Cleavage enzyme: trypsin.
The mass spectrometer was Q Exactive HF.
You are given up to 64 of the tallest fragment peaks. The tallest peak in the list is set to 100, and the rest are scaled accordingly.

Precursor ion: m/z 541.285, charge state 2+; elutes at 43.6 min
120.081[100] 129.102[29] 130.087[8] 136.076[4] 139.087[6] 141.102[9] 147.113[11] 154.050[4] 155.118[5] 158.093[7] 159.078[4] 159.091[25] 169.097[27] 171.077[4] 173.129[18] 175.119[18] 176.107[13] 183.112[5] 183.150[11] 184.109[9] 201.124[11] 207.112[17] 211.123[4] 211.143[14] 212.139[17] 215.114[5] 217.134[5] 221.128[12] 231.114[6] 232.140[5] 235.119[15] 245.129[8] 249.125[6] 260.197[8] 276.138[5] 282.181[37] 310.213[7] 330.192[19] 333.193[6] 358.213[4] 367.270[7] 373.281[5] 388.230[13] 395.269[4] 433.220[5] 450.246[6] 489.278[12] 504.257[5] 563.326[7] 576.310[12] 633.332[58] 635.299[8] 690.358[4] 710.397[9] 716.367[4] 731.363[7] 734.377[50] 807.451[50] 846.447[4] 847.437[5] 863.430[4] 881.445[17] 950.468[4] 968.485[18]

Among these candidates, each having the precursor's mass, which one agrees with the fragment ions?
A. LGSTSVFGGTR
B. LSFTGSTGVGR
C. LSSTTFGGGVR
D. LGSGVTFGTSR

Answer: B
A count of matched b and y ions gives 3 for A, 10 for B, 5 for C and 2 for D.

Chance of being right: 0.99
Labelled peaks:
- 175.119: y_1
- 232.140: y_2
- 388.230: y_4
- 489.278: y_5
- 576.310: y_6
- 633.332: y_7
- 734.377: y_8
- 881.445: y_9
- 968.485: y_10
- 201.124: b_2
- 158.093: y_1-NH3
- 215.114: y_2-NH3
- 716.367: y_8-H2O
- 863.430: y_9-H2O
- 950.468: y_10-H2O
- 183.112: b_2-H2O
- 173.129: a_2
- 159.078: int TG
- 221.128: int FT-CO
- 231.114: int FT-H2O
- 249.125: int FT
- 120.081: Imm-F